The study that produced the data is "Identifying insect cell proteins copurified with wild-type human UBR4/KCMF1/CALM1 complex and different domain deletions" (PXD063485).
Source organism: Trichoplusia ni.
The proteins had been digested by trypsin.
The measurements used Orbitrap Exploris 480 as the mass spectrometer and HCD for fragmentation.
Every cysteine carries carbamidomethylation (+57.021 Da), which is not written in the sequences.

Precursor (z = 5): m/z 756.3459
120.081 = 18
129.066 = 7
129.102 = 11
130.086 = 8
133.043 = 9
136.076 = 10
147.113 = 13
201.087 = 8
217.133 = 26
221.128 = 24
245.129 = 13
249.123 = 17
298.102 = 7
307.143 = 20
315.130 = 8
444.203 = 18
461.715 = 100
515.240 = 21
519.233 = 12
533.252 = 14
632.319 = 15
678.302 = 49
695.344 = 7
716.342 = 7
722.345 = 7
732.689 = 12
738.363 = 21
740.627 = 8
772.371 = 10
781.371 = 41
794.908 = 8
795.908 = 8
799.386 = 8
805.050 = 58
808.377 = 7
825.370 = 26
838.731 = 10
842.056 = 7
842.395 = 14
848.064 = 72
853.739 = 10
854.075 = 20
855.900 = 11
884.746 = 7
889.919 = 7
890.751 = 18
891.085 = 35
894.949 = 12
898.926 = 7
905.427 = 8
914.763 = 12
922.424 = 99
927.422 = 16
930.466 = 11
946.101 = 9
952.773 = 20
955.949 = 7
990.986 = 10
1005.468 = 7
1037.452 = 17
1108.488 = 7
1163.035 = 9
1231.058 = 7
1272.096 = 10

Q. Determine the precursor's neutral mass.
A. First m/z − 1.00728, then × 5: 3776.693 Da.

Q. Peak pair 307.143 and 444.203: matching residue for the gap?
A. The residue mass of histidine (H) is 137.059, which matches the gap of 137.060.

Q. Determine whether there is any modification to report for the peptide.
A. No, there is none to report.

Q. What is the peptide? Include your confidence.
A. TFFHVTCGQRAGLLAEAHSEEAEQADPFYAHCK (almost certain)

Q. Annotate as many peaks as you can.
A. imm(F) 120.081 | internal AG 129.066 | y1-H2O 129.102 | y1-NH3 130.086 | imm(C(cam)) 133.043 | imm(Y) 136.076 | y1 147.113 | internal AE 201.087 | internal PF-CO 217.133 | a2 221.128 | internal PF 245.129 | b2 249.123 | y2 307.143 | internal QAD 315.130 | y3 444.203 | y7^2 461.715 | y4 515.240 | y8^2 519.233 | b4 533.252 | b5 632.319 | y5 678.302 | b19^3 695.344 | b13^2 738.363 | b21^3 781.371 | b14^2 794.908 | b22^3 805.050 | y6 825.370 | b23^3 848.064 | b24^3 890.751 | b24^3 13C 891.085 | b16^2 894.949 | y7 922.424 | b17^2 930.466 | b26^3 952.773 | y8 1037.452 | y9 1108.488 | b21-NH3^2 1163.035

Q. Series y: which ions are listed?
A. y1, y2, y3, y4, y5, y6, y7, y8 and y9.

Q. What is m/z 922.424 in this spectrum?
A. The ion at m/z 922.424 is y7, corresponding to the last 7 residues (PFYAHCK), charge 1+.